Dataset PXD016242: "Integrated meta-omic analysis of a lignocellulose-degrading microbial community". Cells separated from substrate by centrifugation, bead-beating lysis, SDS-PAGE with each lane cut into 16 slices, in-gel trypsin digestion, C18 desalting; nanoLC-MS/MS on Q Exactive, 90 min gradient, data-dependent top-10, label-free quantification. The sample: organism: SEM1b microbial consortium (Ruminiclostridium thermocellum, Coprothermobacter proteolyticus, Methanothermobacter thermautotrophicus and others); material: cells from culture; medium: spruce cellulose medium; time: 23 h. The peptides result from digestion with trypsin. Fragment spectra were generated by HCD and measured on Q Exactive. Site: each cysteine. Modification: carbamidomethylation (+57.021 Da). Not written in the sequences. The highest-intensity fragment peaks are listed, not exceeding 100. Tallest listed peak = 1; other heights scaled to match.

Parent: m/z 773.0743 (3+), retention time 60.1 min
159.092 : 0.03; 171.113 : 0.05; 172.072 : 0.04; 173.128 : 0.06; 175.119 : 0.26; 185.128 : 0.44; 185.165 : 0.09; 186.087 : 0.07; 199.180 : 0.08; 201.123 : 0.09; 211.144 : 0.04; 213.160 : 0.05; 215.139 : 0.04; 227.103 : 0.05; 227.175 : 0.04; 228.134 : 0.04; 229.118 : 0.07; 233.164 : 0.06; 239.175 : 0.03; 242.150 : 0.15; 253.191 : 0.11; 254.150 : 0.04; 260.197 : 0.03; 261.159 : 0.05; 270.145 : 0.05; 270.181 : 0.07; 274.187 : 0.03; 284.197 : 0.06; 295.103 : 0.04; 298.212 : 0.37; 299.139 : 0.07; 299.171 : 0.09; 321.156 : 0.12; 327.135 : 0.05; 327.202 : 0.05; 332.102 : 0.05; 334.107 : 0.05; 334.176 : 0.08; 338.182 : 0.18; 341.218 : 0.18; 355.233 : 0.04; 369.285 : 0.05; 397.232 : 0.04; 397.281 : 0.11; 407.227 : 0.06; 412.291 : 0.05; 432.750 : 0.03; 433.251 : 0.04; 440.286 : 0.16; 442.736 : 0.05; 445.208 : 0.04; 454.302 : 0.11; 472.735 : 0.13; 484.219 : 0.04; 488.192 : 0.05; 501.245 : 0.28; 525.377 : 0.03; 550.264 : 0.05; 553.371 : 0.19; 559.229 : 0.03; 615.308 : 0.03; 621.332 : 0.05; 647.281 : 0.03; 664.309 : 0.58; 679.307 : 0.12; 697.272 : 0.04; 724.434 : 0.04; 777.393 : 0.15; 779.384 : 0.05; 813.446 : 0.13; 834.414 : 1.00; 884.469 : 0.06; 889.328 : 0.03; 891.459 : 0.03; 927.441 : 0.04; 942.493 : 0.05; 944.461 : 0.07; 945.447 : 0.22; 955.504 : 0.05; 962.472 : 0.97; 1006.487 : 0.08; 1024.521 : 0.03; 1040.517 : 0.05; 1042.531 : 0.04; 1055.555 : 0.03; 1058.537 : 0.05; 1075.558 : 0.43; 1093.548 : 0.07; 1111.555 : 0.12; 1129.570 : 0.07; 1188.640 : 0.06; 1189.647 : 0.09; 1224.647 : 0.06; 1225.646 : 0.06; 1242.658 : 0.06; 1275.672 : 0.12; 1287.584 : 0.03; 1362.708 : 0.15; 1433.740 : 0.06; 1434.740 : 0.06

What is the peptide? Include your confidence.
- IAIVGVGNCASSLIQGIYYYR | near certain

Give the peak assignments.
171.113  GI internal
172.072  GN internal
173.128  SL-28 internal
175.119  y1
185.128  b2
185.165  IV-28 internal
186.087  QG internal
199.180  LI-28 internal
201.123  SL internal
213.160  IV internal
227.175  LI internal
242.150  IQ internal
270.181  IVG internal
284.197  AIV internal
298.212  b3
299.139  YY-28 internal
299.171  IQG internal
321.156  y2-17
327.135  YY internal
332.102  GNC internal
334.176  GIY internal
338.182  y2
341.218  AIVG internal
355.233  LIQ internal
369.285  a4
397.281  b4
454.302  b5
484.219  y3-17
501.245  y3
525.377  a6
553.371  b6
647.281  y4-17
664.309  y4
724.434  b8
777.393  y5
834.414  y6
884.469  b9
945.447  y7-17
955.504  b10
962.472  y7
1024.521  b11-18
1042.531  b11
1058.537  y8-17
1075.558  y8
1093.548  y20-18^2
1111.555  b12-18
1129.570  b12
1188.640  y9
1189.647  y9 isotope
1224.647  b13-18
1225.646  b13-18 isotope
1242.658  b13
1275.672  y10
1362.708  y11
1433.740  y12
1434.740  y12 isotope

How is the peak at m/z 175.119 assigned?
The peak at m/z 175.119 is assigned to y1, which represents the last residue (R), charge 1+.